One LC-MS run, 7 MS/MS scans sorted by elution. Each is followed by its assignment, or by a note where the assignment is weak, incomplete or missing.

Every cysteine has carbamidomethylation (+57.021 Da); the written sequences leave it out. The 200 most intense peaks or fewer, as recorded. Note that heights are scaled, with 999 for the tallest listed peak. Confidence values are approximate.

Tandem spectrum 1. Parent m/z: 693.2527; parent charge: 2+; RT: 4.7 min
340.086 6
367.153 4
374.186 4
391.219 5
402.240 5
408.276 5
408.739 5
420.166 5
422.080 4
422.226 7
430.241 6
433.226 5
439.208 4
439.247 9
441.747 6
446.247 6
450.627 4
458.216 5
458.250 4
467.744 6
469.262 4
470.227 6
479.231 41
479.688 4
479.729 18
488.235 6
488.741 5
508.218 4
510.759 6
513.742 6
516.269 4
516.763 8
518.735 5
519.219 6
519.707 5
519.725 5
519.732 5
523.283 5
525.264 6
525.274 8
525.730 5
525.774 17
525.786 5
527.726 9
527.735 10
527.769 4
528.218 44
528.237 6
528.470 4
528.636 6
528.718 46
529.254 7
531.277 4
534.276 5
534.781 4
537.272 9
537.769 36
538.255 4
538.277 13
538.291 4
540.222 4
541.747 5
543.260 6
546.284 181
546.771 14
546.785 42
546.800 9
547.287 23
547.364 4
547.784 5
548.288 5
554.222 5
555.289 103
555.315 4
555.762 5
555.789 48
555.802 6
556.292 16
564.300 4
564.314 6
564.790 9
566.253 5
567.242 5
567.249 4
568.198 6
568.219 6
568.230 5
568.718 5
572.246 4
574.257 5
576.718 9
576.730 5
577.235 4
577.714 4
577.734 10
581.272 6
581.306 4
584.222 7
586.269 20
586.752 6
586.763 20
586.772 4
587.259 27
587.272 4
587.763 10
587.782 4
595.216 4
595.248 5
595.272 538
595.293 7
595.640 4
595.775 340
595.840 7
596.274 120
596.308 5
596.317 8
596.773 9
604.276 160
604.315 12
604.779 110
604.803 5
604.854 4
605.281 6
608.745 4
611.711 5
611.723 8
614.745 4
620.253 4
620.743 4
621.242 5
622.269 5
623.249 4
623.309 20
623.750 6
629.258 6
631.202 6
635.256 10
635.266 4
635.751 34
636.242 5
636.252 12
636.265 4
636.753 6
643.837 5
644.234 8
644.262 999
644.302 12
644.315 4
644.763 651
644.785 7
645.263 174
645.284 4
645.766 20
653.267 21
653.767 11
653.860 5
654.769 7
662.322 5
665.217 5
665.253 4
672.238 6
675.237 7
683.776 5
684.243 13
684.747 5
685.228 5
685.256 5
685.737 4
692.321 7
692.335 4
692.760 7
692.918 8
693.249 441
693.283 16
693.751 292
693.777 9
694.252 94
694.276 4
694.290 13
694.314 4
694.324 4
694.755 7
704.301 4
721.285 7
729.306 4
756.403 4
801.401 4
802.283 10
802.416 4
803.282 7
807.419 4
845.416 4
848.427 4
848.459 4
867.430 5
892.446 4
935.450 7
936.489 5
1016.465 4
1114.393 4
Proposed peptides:
#1 YS[+79.9663]PRHS[+79.9663]RS[+79.9663]R, 35%
#2 something else, 65%
Precursor neutral mass: 1384.491 Da
Fragment annotation:
391.22,int(PRH)
479.23,y7-H3PO4²⁺
479.69,y6²⁺
479.73,y7-H3PO4²⁺ M+1
519.22,y7-H2O²⁺
519.71,y7-NH3²⁺
519.73,y7-H2O²⁺ M+1
528.22,y7²⁺
567.24,y4-H3PO4
584.22,b4
611.72,y8²⁺
623.31,b5-H3PO4
644.26,p-H3PO4²⁺
644.76,p-H3PO4²⁺ M+1
645.26,p-H3PO4²⁺ M+2
645.77,p-H3PO4²⁺ M+3
665.22,y4
684.24,p-H2O²⁺
684.75,p-H2O²⁺ M+1
693.25,p²⁺
693.28,a5
693.75,p²⁺ M+1
694.25,p²⁺ M+2
704.30,y5-H3PO4
721.29,b5
802.28,y5
803.28,y5 M+1

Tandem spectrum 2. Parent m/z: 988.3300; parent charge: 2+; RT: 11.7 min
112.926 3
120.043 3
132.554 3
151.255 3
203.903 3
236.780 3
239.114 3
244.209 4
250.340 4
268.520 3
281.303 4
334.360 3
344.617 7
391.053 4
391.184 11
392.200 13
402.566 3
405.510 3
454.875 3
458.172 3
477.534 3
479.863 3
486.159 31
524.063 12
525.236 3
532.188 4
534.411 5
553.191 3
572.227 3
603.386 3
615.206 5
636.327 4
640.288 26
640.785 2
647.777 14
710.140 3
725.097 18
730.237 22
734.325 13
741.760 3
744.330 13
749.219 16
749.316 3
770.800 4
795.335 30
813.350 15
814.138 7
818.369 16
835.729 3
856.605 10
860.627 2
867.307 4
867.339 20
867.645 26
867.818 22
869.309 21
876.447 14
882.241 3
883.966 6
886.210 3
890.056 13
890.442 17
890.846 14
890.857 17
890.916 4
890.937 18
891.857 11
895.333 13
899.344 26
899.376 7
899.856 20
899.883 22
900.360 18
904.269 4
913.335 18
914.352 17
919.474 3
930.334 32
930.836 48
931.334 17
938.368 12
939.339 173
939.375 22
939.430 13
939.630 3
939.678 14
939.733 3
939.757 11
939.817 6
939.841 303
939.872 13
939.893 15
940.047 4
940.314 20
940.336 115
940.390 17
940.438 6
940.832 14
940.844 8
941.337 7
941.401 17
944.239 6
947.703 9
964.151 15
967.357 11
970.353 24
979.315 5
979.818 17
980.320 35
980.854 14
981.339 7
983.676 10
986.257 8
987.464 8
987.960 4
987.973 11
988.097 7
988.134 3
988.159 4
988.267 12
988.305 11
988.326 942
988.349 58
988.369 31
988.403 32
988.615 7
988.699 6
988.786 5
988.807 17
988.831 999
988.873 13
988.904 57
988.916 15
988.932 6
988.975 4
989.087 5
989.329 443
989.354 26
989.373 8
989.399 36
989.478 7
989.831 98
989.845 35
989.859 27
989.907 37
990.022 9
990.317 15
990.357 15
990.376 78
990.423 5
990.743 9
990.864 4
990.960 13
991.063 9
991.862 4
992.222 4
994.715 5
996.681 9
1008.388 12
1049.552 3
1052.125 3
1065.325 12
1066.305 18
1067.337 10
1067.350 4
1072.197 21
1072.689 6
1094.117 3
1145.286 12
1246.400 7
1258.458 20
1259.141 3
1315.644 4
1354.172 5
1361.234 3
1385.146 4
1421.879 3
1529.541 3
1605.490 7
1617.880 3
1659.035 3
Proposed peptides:
#1 KFDHESS[+79.9663]PGT[+79.9663]DEDKS[+79.9663]G, 80%
#2 something else, 20%
Precursor neutral mass: 1974.645 Da
Fragment annotation:
486.16,y4
615.21,y5
730.24,y6
744.33,b6
813.35,b7-H3PO4
867.31,b14²⁺
939.34,p-H3PO4²⁺
967.36,y9-H3PO4
979.32,p-H2O²⁺
979.82,p-NH3²⁺
980.32,p-NH3²⁺ M+1
988.33,p²⁺
990.38,b8-H2O
1008.39,b8
1065.33,y9
1246.40,b10
1605.49,b13

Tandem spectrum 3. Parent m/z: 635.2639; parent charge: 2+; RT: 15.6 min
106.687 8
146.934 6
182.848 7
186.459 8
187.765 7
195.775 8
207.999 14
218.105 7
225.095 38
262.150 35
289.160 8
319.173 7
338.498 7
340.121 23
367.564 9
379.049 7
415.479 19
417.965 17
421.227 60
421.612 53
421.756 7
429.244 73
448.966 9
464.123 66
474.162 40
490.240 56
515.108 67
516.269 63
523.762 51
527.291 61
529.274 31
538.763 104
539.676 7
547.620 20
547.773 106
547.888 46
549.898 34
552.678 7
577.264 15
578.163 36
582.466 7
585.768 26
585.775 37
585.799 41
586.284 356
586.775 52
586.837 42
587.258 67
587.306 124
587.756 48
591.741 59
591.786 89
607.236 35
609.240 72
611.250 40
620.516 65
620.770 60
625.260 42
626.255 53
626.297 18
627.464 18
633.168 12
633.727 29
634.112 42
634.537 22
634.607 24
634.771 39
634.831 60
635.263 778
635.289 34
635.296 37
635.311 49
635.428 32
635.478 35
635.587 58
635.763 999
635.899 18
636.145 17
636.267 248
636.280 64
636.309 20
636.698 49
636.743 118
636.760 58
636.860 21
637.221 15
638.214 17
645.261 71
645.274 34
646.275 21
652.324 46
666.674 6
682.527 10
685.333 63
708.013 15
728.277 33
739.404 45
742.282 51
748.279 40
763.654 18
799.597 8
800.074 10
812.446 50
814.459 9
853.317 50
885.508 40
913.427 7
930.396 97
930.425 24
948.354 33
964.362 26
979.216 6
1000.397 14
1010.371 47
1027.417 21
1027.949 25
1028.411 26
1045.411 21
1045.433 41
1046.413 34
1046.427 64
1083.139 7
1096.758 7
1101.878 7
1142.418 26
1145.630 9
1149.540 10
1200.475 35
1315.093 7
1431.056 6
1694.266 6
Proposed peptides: none found
Precursor neutral mass: 1268.513 Da

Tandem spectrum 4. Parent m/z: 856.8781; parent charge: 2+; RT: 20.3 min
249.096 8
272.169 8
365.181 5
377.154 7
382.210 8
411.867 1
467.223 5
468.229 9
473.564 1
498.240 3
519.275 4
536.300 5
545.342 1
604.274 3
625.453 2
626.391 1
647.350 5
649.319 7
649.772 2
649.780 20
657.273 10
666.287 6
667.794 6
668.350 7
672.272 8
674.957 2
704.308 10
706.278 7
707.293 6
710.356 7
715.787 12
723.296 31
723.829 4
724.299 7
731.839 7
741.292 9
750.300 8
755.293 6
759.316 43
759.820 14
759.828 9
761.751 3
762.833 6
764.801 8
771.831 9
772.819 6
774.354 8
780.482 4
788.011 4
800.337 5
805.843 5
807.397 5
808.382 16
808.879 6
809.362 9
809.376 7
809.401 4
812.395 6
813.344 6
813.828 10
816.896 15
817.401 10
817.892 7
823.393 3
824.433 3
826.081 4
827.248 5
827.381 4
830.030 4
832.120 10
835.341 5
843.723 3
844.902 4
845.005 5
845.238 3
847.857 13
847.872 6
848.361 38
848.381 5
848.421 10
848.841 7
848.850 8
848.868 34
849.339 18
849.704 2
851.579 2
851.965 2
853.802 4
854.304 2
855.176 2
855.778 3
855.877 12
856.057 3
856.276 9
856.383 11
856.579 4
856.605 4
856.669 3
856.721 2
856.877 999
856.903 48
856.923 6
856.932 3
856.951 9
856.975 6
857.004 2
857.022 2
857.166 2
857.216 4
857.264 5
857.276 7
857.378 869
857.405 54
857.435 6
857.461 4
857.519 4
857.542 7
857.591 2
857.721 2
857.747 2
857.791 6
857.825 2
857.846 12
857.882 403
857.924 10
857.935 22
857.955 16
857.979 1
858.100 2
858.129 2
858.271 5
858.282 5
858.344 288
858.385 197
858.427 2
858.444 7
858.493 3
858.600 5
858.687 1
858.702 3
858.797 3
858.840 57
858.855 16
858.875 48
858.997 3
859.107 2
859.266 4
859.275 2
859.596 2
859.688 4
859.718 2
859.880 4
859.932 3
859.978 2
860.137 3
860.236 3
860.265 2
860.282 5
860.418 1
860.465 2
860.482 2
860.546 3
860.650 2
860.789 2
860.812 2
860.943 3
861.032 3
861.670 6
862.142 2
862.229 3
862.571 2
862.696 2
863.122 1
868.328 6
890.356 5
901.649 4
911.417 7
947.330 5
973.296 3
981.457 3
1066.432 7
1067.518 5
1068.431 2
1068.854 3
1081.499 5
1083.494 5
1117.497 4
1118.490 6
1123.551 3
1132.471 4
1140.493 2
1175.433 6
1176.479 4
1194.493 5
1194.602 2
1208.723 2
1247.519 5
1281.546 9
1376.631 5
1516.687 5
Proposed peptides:
#1 PVANHQY[+79.9663]NIEYER, 99%
PTMs: phosphorylation on Y7; Calculated mass: 1711.7355 Da; Mass error: +3.6 ppm; Cleavages seen: 7 of 12; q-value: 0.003; Protein: General transcription factor IIF subunit 2 (GTF2F2, P13984); Species: Homo sapiens; Precursor neutral mass: 1711.742 Da
Fragment annotation:
365.18,b4-NH3
382.21,b4
467.22,y3
519.28,b5
657.27,y9-H2O²⁺
666.29,y9²⁺
723.30,y10²⁺
750.30,y11-NH3²⁺
823.39,y6
847.87,p-H2O²⁺
848.36,p-NH3²⁺
848.38,p-H2O²⁺ M+1
856.88,p²⁺
890.36,b7
1066.43,y7
1117.50,b9
1176.48,y8-H2O
1194.49,y8

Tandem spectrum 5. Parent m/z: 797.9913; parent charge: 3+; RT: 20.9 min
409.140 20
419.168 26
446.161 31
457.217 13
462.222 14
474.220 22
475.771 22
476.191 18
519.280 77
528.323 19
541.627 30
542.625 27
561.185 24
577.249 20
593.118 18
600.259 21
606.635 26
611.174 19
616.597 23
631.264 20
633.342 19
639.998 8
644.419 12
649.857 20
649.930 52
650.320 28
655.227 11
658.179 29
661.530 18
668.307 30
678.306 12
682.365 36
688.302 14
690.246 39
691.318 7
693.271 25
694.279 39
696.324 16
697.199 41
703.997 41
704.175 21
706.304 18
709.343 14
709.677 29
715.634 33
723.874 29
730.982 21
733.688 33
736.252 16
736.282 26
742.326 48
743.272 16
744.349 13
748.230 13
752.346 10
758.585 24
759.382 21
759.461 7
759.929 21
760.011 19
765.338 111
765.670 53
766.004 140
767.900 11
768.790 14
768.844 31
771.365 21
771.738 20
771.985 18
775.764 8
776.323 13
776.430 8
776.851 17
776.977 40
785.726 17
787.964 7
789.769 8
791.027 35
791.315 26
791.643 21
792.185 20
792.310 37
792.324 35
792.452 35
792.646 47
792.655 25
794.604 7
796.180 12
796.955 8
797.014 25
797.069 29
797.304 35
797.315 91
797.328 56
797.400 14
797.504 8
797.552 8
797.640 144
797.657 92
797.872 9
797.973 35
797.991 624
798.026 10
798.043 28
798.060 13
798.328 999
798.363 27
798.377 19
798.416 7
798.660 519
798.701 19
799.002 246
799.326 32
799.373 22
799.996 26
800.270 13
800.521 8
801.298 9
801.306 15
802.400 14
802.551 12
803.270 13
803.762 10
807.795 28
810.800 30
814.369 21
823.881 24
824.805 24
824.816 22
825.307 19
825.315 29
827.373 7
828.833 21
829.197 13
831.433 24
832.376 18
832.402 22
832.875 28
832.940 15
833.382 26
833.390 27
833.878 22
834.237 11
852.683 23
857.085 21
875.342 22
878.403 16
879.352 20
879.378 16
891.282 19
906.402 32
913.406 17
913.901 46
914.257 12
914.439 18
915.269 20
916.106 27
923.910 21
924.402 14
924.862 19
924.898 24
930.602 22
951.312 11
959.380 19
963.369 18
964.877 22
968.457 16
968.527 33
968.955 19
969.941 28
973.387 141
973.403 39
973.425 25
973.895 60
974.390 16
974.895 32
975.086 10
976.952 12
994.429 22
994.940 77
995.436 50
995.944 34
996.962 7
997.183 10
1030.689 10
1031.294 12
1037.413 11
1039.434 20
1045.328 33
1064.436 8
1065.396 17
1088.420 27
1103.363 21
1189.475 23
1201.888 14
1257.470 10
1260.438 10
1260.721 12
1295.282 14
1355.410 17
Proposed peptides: no peptide assigned
Precursor neutral mass: 2390.952 Da

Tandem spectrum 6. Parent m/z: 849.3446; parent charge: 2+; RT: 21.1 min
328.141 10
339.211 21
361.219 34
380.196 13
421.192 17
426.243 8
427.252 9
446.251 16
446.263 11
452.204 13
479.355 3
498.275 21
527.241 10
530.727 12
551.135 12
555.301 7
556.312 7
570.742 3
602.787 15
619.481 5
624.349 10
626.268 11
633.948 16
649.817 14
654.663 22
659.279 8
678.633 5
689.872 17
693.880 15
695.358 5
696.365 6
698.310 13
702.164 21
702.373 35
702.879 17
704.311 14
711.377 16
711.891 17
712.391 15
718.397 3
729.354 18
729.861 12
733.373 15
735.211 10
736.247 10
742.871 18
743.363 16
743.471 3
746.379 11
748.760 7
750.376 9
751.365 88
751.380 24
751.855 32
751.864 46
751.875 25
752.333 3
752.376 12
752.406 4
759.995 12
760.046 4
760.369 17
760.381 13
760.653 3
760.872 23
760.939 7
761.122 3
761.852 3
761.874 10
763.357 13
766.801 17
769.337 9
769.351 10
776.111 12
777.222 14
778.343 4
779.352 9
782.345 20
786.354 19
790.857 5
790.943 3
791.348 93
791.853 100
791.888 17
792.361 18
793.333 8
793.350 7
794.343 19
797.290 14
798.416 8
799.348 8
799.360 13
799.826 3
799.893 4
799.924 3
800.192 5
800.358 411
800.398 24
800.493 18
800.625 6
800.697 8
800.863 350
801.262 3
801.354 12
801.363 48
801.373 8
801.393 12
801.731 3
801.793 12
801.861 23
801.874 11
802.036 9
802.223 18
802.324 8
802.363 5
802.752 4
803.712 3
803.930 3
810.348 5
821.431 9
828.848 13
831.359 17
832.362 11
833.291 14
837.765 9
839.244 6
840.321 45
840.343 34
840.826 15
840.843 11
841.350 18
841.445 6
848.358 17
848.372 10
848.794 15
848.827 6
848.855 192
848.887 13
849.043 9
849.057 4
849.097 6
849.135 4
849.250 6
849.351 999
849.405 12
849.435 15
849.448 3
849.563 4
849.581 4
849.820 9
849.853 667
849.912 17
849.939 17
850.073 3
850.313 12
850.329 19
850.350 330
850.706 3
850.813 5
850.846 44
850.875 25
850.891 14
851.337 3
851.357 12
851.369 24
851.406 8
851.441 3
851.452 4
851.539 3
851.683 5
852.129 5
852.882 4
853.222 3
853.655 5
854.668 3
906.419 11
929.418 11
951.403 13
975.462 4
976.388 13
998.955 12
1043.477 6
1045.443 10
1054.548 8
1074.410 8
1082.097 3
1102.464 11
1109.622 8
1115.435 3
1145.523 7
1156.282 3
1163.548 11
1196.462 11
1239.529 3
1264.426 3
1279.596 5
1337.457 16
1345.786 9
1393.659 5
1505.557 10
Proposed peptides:
#1 RLS[+79.9663]STS[+79.9663]LAS[+79.9663]GHSVR, 30%
#2 RLSS[+79.9663]TS[+79.9663]LAS[+79.9663]GHSVR, 10%
#3 RLS[+79.9663]ST[+79.9663]SLAS[+79.9663]GHSVR, 10%
#4 RLS[+79.9663]S[+79.9663]TSLAS[+79.9663]GHSVR, 5%
#5 something else, 45%
Precursor neutral mass: 1696.675 Da
Fragment annotation (top candidate):
339.21,b3-H3PO4
361.22,y3
426.24,b4-H3PO4
498.28,y4
555.30,y5
695.36,y7-H3PO4
793.33,y7
800.36,p-H3PO4²⁺
840.34,p-H2O²⁺
840.84,p-H2O²⁺ M+1
841.35,p-H2O²⁺ M+2
906.42,y8
976.39,b8
1337.46,b11
1505.56,b13-H2O

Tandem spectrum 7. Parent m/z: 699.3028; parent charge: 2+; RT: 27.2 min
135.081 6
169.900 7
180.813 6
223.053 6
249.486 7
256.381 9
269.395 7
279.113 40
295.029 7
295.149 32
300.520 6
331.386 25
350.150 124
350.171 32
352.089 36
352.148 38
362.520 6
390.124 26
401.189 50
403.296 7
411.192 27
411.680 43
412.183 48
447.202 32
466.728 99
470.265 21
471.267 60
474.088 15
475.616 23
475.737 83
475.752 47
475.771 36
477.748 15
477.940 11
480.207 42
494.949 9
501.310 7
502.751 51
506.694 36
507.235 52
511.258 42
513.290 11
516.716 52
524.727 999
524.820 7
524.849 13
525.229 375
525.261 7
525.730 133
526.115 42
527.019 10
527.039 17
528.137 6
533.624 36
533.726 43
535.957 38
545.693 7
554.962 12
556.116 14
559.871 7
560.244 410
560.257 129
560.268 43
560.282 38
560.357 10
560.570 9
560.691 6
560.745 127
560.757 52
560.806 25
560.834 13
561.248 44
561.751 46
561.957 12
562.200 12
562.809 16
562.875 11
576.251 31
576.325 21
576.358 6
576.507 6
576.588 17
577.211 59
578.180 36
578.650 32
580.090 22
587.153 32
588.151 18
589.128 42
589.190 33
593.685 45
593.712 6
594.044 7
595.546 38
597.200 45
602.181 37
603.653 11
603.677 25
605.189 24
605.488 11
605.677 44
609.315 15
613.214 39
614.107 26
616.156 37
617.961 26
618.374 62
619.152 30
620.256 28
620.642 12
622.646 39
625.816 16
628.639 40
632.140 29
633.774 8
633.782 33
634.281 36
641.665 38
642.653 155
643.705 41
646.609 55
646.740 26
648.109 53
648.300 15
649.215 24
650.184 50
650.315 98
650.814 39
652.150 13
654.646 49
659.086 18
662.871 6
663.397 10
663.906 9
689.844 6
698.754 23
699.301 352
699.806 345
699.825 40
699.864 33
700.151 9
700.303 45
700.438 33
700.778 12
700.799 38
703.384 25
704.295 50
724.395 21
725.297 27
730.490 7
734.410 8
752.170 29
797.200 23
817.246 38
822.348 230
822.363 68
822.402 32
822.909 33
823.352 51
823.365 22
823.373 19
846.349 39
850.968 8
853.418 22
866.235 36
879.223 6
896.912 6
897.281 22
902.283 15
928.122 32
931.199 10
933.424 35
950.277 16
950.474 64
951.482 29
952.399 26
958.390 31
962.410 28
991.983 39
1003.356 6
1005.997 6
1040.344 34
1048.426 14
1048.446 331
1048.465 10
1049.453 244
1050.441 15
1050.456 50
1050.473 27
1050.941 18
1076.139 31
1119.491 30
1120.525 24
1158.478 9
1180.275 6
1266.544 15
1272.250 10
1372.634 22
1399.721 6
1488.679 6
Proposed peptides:
#1 MFAPEPSS[+79.9663]PGAAR, 90%
#2 MFAPEPS[+79.9663]SPGAAR, 10%
PTMs: phosphorylation on S8; Calculated mass: 1396.5847 Da; Mass error: +4.6 ppm; Cleavages seen: 7 of 12; Protein: GTP-binding protein 1 (GTPBP1, O00178); Species: Homo sapiens; Precursor neutral mass: 1396.591 Da
Fragment annotation (top candidate):
279.11,b2
350.15,b3
352.09,int(PSS[+79.9663])
411.68,y8²⁺
447.20,b4
471.27,y5
475.74,y10-H3PO4²⁺
511.26,y11-H3PO4²⁺
524.73,y10²⁺
525.23,y10²⁺ M+1
525.73,y10²⁺ M+2
560.24,y11²⁺
576.25,b5
620.26,y6-H2O
633.78,y12²⁺
634.28,y12²⁺ M+1
650.32,p-H3PO4²⁺
650.81,p-H3PO4²⁺ M+1
699.30,p²⁺
699.81,p²⁺ M+1
725.30,y7
822.35,y8
853.42,y9-H3PO4
950.47,y10-H3PO4
951.48,y10-H3PO4 M+1
1048.45,y10
1049.45,y10 M+1
1050.46,y10 M+2
1119.49,y11
1266.54,y12

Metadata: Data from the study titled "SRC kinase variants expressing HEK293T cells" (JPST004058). Organism(s): Homo sapiens. Recorded for this sample: strain: HEK293T; material: cell lysate; extract: TiO2 phosphopeptide enrichment. Proteolysis was carried out with trypsin.